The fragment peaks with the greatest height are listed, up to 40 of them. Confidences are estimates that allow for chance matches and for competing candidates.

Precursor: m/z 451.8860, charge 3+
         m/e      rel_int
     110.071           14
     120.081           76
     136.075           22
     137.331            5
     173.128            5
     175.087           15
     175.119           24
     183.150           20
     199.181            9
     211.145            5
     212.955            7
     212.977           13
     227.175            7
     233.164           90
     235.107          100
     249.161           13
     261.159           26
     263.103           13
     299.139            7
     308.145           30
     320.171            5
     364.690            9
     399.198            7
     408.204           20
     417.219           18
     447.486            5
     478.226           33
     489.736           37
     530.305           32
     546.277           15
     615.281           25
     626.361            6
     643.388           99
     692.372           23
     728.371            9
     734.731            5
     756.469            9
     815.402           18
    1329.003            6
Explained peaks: 235.107 (a2); 233.164 (internal-FI-CO); 120.081 (F immonium); 489.736 (y8^2+); 478.226 (y4); 308.145 (y5^2+); 261.159 (internal-FI); 615.281 (y5); 175.119 (y1); 136.075 (Y immonium); 408.204 (y7^2+); 815.402 (y7); 546.277 (y9^2+); 110.071 (H immonium); 263.103 (b2); 364.690 (y6^2+); 728.371 (y6); 399.198 (y7-H2O^2+); 299.139 (y5-H2O^2+)
Rank 1: DFIYSLHSSER - 99%
Modifications: none | Elemental formula: C60H88N16O20 | Mass error: +0.1 ppm | Bond coverage: 7 of 10 | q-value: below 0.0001 | Species: Bos taurus | Observed mass: 1352.636 Da | Residues the ladder does not order: D1-F2, S8-E10

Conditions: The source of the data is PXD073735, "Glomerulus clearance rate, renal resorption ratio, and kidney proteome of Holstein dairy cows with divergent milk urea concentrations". Sample origin: Bos taurus. The sample: strain: German Holstein; material: kidney cortex and medulla; medium: total mixed ration, 15% crude protein. Protein digestion was performed with trypsin. Acquired on Q Exactive HF.